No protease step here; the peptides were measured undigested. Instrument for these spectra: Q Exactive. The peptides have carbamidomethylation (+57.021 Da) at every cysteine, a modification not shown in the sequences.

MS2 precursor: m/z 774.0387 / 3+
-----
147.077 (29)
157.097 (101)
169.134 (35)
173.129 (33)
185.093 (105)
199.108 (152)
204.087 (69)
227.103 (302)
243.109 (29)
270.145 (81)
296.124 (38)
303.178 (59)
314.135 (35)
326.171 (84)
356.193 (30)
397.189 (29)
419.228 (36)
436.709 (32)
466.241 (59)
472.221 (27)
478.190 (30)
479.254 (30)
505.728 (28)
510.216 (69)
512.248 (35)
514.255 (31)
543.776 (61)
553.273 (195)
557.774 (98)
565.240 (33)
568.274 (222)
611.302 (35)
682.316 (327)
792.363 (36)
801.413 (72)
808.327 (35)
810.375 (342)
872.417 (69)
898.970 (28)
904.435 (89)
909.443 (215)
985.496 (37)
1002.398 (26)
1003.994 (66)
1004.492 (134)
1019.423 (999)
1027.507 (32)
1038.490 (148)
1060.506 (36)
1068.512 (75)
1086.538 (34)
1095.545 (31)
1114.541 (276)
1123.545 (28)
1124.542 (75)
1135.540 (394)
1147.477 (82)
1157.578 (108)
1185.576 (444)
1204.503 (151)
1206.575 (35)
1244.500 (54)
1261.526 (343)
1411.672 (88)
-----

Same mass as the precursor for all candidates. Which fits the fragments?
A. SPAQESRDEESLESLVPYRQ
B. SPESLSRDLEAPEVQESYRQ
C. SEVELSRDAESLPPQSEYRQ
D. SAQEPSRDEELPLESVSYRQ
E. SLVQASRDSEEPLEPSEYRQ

Answer: B (SPESLSRDLEAPEVQESYRQ).

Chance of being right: 99%
Identified fragments:
mz,ion
147.08,y1+
303.18,y2+
466.24,y3+
553.27,y4+
682.32,y5+
810.38,y6+
909.44,y7+
1038.49,y8+
1135.54,y9+
568.27,y9++
1206.58,y10+
1003.99,y17++
1068.51,y18++
185.09,b2+
314.14,b3+
514.26,b5+
872.42,b8+
436.71,b8++
985.50,b9+
1114.54,b10+
557.77,b10++
1185.58,b11+
1411.67,b13+
792.36,y6-H2O+
296.12,b3-H2O+
157.10,a2+
1086.54,a10+
1157.58,a11+
199.11,PE-CO internal
227.10,PE internal
326.17,PEV internal
1004.49,y17++ isotope